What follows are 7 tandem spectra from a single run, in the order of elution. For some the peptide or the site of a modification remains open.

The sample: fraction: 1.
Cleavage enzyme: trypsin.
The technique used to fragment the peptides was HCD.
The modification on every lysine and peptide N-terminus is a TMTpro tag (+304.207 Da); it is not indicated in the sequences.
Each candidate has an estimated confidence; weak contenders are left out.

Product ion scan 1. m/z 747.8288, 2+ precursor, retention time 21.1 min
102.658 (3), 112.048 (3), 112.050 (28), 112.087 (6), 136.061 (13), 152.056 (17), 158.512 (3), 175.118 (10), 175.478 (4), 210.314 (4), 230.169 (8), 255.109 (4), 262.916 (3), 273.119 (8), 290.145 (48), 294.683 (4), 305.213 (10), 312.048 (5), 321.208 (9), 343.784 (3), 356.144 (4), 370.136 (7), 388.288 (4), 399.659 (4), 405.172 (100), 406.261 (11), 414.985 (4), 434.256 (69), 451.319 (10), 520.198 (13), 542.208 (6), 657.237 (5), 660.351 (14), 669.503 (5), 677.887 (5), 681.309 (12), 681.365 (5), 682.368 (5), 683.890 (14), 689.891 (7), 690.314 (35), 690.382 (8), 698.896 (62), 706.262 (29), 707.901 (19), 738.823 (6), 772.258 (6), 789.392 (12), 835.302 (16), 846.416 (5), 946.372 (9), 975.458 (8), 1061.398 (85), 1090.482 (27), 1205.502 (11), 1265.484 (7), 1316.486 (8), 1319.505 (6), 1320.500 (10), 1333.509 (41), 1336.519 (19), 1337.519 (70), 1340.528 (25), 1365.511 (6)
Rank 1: EPEEGEDDRD (99%)
Modifications: only the fixed ones | Monoisotopic mass: 1493.6443 Da | Mass error: -0.8 ppm | Bonds covered: 8 of 9 | Neutral mass: 1493.643 Da | Cleavage: one end was not made by the enzyme
Peak assignments:
102.658 3 n/a
112.048 3 n/a
112.050 28 n/a
112.087 6 Imm-R-NH3
136.061 13 n/a
152.056 17 n/a
158.512 3 n/a
175.118 10 n/a
175.478 4 n/a
210.314 4 n/a
230.169 8 n/a
255.109 4 n/a
262.916 3 n/a
273.119 8 y2-NH3
290.145 48 y2
294.683 4 n/a
305.213 10 whole tag
312.048 5 n/a
321.208 9 n/a
343.784 3 n/a
356.144 4 int PEE
370.136 7 n/a
388.288 4 n/a
399.659 4 n/a
405.172 100 y3
406.261 11 a1
414.985 4 n/a
434.256 69 b1
451.319 10 n/a
520.198 13 y4
542.208 6 int PEEGE
657.237 5 int PEEGED
660.351 14 b3
669.503 5 n/a
677.887 5 n/a
681.309 12 b9++
681.365 5 n/a
682.368 5 n/a
683.890 14 n/a
689.891 7 n/a
690.314 35 n/a
690.382 8 n/a
698.896 62 n/a
706.262 29 y6
707.901 19 n/a
738.823 6 precursor-H2O++
772.258 6 n/a
789.392 12 b4
835.302 16 y7
846.416 5 b5
946.372 9 n/a
975.458 8 b6
1061.398 85 y9
1090.482 27 b7
1205.502 11 b8
1265.484 7 n/a
1316.486 8 n/a
1319.505 6 n/a
1320.500 10 n/a
1333.509 41 n/a
1336.519 19 n/a
1337.519 70 n/a
1340.528 25 n/a
1365.511 6 n/a

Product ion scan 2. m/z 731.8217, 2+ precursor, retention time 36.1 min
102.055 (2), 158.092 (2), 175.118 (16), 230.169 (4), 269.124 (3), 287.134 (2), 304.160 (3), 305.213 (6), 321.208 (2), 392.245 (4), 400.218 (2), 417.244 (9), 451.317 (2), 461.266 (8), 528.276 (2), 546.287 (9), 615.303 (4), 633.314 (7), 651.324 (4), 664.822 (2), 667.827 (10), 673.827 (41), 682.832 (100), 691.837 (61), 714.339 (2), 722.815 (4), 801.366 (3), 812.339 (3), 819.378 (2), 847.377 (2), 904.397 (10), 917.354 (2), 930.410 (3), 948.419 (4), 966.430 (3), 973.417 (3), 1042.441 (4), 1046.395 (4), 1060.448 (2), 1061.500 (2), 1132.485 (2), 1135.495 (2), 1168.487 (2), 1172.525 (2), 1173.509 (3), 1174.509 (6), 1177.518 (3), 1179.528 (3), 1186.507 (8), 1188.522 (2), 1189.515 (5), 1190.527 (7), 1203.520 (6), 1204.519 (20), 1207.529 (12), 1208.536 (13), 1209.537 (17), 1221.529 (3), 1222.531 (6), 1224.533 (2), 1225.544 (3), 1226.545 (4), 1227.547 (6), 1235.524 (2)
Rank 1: SS(+79.97)GDGEELER (98%)
Modifications: phosphorylation on S2 | Monoisotopic mass: 1461.6309 Da | Mass error: -1.4 ppm | Bonds covered: 7 of 9 | Neutral mass: 1461.629 Da
Peak assignments:
102.055 2 Imm-E
158.092 2 y1-NH3
175.118 16 y1
230.169 4 n/a
269.124 3 n/a
287.134 2 y2-NH3
304.160 3 y2
305.213 6 whole tag
321.208 2 n/a
392.245 4 b1
400.218 2 y3-NH3
417.244 9 y3
451.317 2 n/a
461.266 8 b2-H3PO4
528.276 2 y4-H2O
546.287 9 y4
615.303 4 n/a
633.314 7 b4-H3PO4
651.324 4 n/a
664.822 2 n/a
667.827 10 n/a
673.827 41 n/a
682.832 100 precursor-H3PO4++
691.837 61 n/a
714.339 2 y6-H2O
722.815 4 precursor-H2O++
801.366 3 n/a
812.339 3 n/a
819.378 2 b6-H3PO4
847.377 2 y7
904.397 10 y8
917.354 2 b6
930.410 3 n/a
948.419 4 b7-H3PO4
966.430 3 n/a
973.417 3 y9-H3PO4
1042.441 4 n/a
1046.395 4 b7
1060.448 2 n/a
1061.500 2 b8-H3PO4
1132.485 2 n/a
1135.495 2 n/a
1168.487 2 n/a
1172.525 2 n/a
1173.509 3 n/a
1174.509 6 n/a
1177.518 3 n/a
1179.528 3 n/a
1186.507 8 n/a
1188.522 2 n/a
1189.515 5 n/a
1190.527 7 n/a
1203.520 6 n/a
1204.519 20 n/a
1207.529 12 n/a
1208.536 13 n/a
1209.537 17 n/a
1221.529 3 n/a
1222.531 6 n/a
1224.533 2 n/a
1225.544 3 n/a
1226.545 4 n/a
1227.547 6 n/a
1235.524 2 n/a

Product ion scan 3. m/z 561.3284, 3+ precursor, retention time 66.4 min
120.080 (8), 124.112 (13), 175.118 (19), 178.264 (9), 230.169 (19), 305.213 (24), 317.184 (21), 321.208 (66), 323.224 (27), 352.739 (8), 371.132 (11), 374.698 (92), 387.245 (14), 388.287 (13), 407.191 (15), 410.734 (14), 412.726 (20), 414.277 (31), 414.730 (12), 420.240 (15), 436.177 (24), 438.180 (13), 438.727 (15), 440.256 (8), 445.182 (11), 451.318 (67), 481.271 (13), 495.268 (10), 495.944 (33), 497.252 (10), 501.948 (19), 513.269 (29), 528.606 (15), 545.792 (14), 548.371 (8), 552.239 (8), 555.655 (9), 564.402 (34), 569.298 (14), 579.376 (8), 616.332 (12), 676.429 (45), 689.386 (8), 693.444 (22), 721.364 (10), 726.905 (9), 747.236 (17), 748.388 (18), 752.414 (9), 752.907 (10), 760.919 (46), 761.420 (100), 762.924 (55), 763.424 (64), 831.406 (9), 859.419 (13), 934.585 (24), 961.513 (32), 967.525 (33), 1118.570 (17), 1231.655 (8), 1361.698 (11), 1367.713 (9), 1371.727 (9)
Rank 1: RGDDQLELK (99%)
Modifications: only the fixed ones | Monoisotopic mass: 1680.9656 Da | Mass error: -1.3 ppm | Bonds covered: 6 of 8 | Neutral mass: 1680.963 Da | Cleavage: one end was not made by the enzyme
Peak assignments:
120.080 8 n/a
124.112 13 n/a
175.118 19 n/a
178.264 9 n/a
230.169 19 n/a
305.213 24 whole tag
317.184 21 b3++
321.208 66 n/a
323.224 27 n/a
352.739 8 n/a
371.132 11 n/a
374.698 92 b4++
387.245 14 n/a
388.287 13 n/a
407.191 15 n/a
410.734 14 n/a
412.726 20 n/a
414.277 31 n/a
414.730 12 n/a
420.240 15 n/a
436.177 24 n/a
438.180 13 n/a
438.727 15 b5++
440.256 8 n/a
445.182 11 n/a
451.318 67 y1
481.271 13 n/a
495.268 10 b6++
495.944 33 n/a
497.252 10 n/a
501.948 19 n/a
513.269 29 n/a
528.606 15 n/a
545.792 14 n/a
548.371 8 n/a
552.239 8 n/a
555.655 9 precursor-NH3+++
564.402 34 y2
569.298 14 n/a
579.376 8 n/a
616.332 12 b8++
676.429 45 n/a
689.386 8 n/a
693.444 22 y3
721.364 10 n/a
726.905 9 n/a
747.236 17 n/a
748.388 18 b4
752.414 9 n/a
752.907 10 n/a
760.919 46 n/a
761.420 100 n/a
762.924 55 n/a
763.424 64 n/a
831.406 9 n/a
859.419 13 b5-NH3
934.585 24 y5
961.513 32 n/a
967.525 33 n/a
1118.570 17 b7
1231.655 8 b8
1361.698 11 n/a
1367.713 9 n/a
1371.727 9 n/a

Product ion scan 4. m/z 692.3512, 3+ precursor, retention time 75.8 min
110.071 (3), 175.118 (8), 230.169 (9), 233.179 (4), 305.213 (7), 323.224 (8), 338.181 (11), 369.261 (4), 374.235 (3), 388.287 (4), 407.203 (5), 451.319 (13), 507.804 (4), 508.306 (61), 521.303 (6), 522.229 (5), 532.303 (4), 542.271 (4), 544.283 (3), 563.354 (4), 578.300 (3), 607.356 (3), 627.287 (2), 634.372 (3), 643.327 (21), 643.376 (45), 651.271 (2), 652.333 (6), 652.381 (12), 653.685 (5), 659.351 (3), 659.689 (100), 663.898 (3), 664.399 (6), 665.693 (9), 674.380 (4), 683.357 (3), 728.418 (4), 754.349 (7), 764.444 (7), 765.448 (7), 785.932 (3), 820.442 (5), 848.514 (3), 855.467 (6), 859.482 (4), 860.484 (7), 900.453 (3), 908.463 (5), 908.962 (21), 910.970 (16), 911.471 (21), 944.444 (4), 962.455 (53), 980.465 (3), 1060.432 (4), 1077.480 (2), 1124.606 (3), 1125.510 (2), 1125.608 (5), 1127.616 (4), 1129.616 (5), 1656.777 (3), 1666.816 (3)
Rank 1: KYDPTIEDS(+79.97)YR (99%)
Modifications: phosphorylation on S9 | Monoisotopic mass: 2074.0269 Da | Mass error: +2.3 ppm | Bonds covered: 8 of 10 | Neutral mass: 2074.032 Da | Cleavage: one end was not made by the enzyme
Peak assignments:
110.071 3 n/a
175.118 8 y1
230.169 9 n/a
233.179 4 n/a
305.213 7 whole tag
323.224 8 n/a
338.181 11 y2
369.261 4 b1++
374.235 3 n/a
388.287 4 n/a
407.203 5 y3-H3PO4
451.319 13 n/a
507.804 4 n/a
508.306 61 b3++
521.303 6 n/a
522.229 5 y4-H3PO4
532.303 4 n/a
542.271 4 n/a
544.283 3 n/a
563.354 4 n/a
578.300 3 n/a
607.356 3 b5++
627.287 2 n/a
634.372 3 n/a
643.327 21 n/a
643.376 45 n/a
651.271 2 y5-H3PO4
652.333 6 n/a
652.381 12 n/a
653.685 5 n/a
659.351 3 n/a
659.689 100 precursor-H3PO4+++
663.898 3 b6++
664.399 6 n/a
665.693 9 n/a
674.380 4 n/a
683.357 3 n/a
728.418 4 b7++
754.349 7 n/a
764.444 7 n/a
765.448 7 n/a
785.932 3 b8++
820.442 5 b9-H3PO4++
848.514 3 n/a
855.467 6 n/a
859.482 4 n/a
860.484 7 n/a
900.453 3 n/a
908.463 5 n/a
908.962 21 n/a
910.970 16 n/a
911.471 21 n/a
944.444 4 n/a
962.455 53 y8-H3PO4
980.465 3 n/a
1060.432 4 y8
1077.480 2 y9-H3PO4
1124.606 3 n/a
1125.510 2 n/a
1125.608 5 n/a
1127.616 4 n/a
1129.616 5 n/a
1656.777 3 n/a
1666.816 3 n/a

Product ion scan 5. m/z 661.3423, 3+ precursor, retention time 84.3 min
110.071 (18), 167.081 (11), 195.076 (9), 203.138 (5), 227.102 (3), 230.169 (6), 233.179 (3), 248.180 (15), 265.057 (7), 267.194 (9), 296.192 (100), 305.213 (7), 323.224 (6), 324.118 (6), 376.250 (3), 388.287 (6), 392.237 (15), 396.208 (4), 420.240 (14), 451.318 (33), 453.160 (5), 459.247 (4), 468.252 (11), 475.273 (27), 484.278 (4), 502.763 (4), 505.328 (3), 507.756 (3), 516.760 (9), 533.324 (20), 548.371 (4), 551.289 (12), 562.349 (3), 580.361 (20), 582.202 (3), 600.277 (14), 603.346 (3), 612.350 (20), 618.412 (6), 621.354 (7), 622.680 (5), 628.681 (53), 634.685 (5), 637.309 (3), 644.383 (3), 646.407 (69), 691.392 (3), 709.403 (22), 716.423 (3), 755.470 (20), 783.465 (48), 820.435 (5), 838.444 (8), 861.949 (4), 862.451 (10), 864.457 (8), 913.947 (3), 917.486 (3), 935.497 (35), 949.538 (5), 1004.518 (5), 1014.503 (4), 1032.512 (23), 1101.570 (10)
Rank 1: DLLHPS(+79.97)PEEEK (99%)
Modifications: phosphorylation on S6 | Monoisotopic mass: 1981.0055 Da | Mass error: -0.2 ppm | Bonds covered: 9 of 10 | Neutral mass: 1981.005 Da
Peak assignments:
110.071 18 Imm-H
167.081 11 n/a
195.076 9 n/a
203.138 5 n/a
227.102 3 int PE
230.169 6 n/a
233.179 3 n/a
248.180 15 n/a
265.057 7 int PS(+79.97)
267.194 9 n/a
296.192 100 n/a
305.213 7 whole tag
323.224 6 n/a
324.118 6 n/a
376.250 3 n/a
388.287 6 n/a
392.237 15 b4++
396.208 4 n/a
420.240 14 b1
451.318 33 y1
453.160 5 n/a
459.247 4 y5-H2O++
468.252 11 y5++
475.273 27 b6-H3PO4++
484.278 4 n/a
502.763 4 y6-H3PO4++
505.328 3 a2
507.756 3 n/a
516.760 9 n/a
533.324 20 b2
548.371 4 n/a
551.289 12 y7-H3PO4++
562.349 3 y2-H2O
580.361 20 y2
582.202 3 n/a
600.277 14 y7++
603.346 3 n/a
612.350 20 n/a
618.412 6 a3
621.354 7 n/a
622.680 5 n/a
628.681 53 precursor-H3PO4+++
634.685 5 n/a
637.309 3 b8++
644.383 3 n/a
646.407 69 b3
691.392 3 y3-H2O
709.403 22 y3
716.423 3 n/a
755.470 20 a4
783.465 48 b4
820.435 5 y4-H2O
838.444 8 y4
861.949 4 n/a
862.451 10 n/a
864.457 8 n/a
913.947 3 n/a
917.486 3 y5-H2O
935.497 35 y5
949.538 5 b6-H3PO4
1004.518 5 y6-H3PO4
1014.503 4 n/a
1032.512 23 n/a
1101.570 10 y7-H3PO4

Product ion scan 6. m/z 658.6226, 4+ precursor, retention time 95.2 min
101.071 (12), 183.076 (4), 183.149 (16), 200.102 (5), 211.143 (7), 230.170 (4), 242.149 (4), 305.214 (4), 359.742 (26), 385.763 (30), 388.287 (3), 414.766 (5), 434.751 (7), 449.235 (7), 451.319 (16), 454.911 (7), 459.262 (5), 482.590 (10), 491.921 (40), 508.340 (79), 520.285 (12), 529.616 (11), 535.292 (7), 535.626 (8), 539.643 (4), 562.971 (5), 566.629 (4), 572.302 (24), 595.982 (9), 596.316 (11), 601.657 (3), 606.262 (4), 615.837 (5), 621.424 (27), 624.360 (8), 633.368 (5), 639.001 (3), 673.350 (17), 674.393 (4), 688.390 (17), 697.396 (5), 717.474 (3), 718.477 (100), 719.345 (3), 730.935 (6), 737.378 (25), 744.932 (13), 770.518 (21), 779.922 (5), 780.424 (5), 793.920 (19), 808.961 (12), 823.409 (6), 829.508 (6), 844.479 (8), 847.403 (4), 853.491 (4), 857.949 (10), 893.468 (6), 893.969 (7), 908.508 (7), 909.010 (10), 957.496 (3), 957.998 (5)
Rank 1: LRLT(+79.97)PQHDQIQAQPLGK (95%)
Modifications: phosphorylation on T4 | Monoisotopic mass: 2630.4555 Da | Mass error: +2.2 ppm | Bonds covered: 11 of 16 | Neutral mass: 2630.461 Da
Peak assignments:
101.071 12 Imm-Q
183.076 4 n/a
183.149 16 int PL-CO
200.102 5 int QA
211.143 7 int PL
230.170 4 n/a
242.149 4 int QI
305.214 4 whole tag
359.742 26 y4++
385.763 30 b4-H3PO4++
388.287 3 n/a
414.766 5 n/a
434.751 7 b4++
449.235 7 b8+++
451.319 16 y1
454.911 7 n/a
459.262 5 n/a
482.590 10 n/a
491.921 40 b9+++
508.340 79 y2
520.285 12 n/a
529.616 11 b10+++
535.292 7 n/a
535.626 8 n/a
539.643 4 n/a
562.971 5 n/a
566.629 4 n/a
572.302 24 b11+++
595.982 9 b12+++
596.316 11 b12+++ 13C
601.657 3 n/a
606.262 4 int PQHDQ
615.837 5 b7++
621.424 27 y3
624.360 8 b8-H3PO4++
633.368 5 n/a
639.001 3 n/a
673.350 17 b8++
674.393 4 n/a
688.390 17 b9-H3PO4++
697.396 5 n/a
717.474 3 n/a
718.477 100 y4
719.345 3 int PQHDQI
730.935 6 n/a
737.378 25 b9++
744.932 13 b10-H3PO4++
770.518 21 b4-H3PO4
779.922 5 n/a
780.424 5 n/a
793.920 19 b10++
808.961 12 b11-H3PO4++
823.409 6 n/a
829.508 6 y5-NH3
844.479 8 b12-H3PO4++
847.403 4 n/a
853.491 4 n/a
857.949 10 b11++
893.468 6 b12++
893.969 7 b12++ 13C
908.508 7 b13-H3PO4++
909.010 10 b13-H3PO4++ 13C
957.496 3 b13++
957.998 5 b13++ 13C

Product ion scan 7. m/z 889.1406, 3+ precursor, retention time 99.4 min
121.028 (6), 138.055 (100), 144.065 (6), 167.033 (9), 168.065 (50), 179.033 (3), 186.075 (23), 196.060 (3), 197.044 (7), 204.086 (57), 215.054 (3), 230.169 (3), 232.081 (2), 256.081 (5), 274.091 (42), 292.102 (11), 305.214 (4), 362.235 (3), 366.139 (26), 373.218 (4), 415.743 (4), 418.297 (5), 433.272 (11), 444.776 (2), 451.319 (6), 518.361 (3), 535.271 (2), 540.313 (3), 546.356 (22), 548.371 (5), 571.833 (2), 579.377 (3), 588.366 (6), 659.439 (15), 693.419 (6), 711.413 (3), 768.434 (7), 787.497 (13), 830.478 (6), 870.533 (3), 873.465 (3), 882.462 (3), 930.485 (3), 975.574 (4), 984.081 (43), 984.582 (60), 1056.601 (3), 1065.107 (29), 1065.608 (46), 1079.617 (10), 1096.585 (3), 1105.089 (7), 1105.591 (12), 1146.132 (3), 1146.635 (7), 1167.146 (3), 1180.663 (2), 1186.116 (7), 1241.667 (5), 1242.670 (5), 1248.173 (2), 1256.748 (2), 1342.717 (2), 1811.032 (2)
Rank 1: ITS(+79.97)PVLVGEENNVVHNQK (75%) / IT(+79.97)SPVLVGEENNVVHNQK (5%)
Neutral mass: 2664.400 Da
Peak assignments, taking the likeliest candidate:
121.028 6 n/a
138.055 100 n/a
144.065 6 n/a
167.033 9 n/a
168.065 50 n/a
179.033 3 n/a
186.075 23 n/a
196.060 3 n/a
197.044 7 n/a
204.086 57 n/a
215.054 3 n/a
230.169 3 n/a
232.081 2 n/a
256.081 5 n/a
274.091 42 n/a
292.102 11 n/a
305.214 4 whole tag
362.235 3 n/a
366.139 26 n/a
373.218 4 n/a
415.743 4 y4++
418.297 5 b1
433.272 11 n/a
444.776 2 n/a
451.319 6 y1
518.361 3 n/a
535.271 2 n/a
540.313 3 n/a
546.356 22 n/a
548.371 5 n/a
571.833 2 y7++
579.377 3 y2
588.366 6 b3-H3PO4
659.439 15 n/a
693.419 6 y3
711.413 3 n/a
768.434 7 n/a
787.497 13 n/a
830.478 6 y4
870.533 3 n/a
873.465 3 n/a
882.462 3 b5
930.485 3 n/a
975.574 4 n/a
984.081 43 n/a
984.582 60 n/a
1056.601 3 n/a
1065.107 29 n/a
1065.608 46 n/a
1079.617 10 n/a
1096.585 3 n/a
1105.089 7 n/a
1105.591 12 n/a
1146.132 3 n/a
1146.635 7 n/a
1167.146 3 n/a
1180.663 2 n/a
1186.116 7 n/a
1241.667 5 n/a
1242.670 5 n/a
1248.173 2 n/a
1256.748 2 n/a
1342.717 2 n/a
1811.032 2 n/a